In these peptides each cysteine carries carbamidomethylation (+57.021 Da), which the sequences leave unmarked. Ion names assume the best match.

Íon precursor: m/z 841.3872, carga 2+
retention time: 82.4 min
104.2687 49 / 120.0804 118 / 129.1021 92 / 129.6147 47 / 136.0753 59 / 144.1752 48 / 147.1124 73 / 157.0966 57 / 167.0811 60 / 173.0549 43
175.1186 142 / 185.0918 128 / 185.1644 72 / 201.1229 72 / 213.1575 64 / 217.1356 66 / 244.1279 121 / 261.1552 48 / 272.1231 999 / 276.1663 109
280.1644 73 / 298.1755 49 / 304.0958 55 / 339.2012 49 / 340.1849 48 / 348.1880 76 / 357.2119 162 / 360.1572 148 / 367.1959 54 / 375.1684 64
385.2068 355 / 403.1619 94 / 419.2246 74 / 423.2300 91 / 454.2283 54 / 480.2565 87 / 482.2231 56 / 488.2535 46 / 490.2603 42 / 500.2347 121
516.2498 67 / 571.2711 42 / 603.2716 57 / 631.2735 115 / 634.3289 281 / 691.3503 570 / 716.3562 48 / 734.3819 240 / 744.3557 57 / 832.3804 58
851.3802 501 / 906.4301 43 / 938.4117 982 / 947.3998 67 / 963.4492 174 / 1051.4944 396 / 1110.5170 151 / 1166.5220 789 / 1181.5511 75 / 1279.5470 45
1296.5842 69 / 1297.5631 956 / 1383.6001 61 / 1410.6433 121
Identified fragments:
y1	175.12
y2	276.17
y3	423.23
y4	480.26
y6	634.33
y7	691.35
y8	851.38
y9	938.41
y10	1051.49
y11	1166.52
y12	1297.56
y13	1410.64
b2	173.05
b3	272.12
b4	385.21
b5	516.25
b6	631.27
b7	744.36
y12-H2O	1279.55
b4-H2O	367.20
a3	244.13
a4	357.21
a5	488.25
parent-H2O 2+	832.38
int. VI-CO	185.16
int. LS	201.12
int. VI	213.16
int. IMD	360.16
imm F	120.08
Shortlist: {"GDVIMDLSCGPGGFTR": 0.99}
Calculated monoisotopic mass: 1680.7600 Da; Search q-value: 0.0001; Source protein: Methyltransferase type 11 domain-containing protein (AXG93_1445s1010, A0A176VJ43); Taxon: Marchantia polymorpha

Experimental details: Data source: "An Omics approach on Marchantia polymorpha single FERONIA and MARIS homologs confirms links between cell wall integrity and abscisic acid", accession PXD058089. The sample material stems from Marchantia polymorpha. Experimental condition: run type: fraction series; material: thallus with rhizoids; pooled conditions: Tak-1, Tak-2, Mpfer-1, Mpmri-1; extract: strong cation exchange fractionation; fraction: SCX fraction 6. Proteins were proteolysed with trypsin. The measurements used Q Exactive Plus as the mass spectrometer and HCD for fragmentation.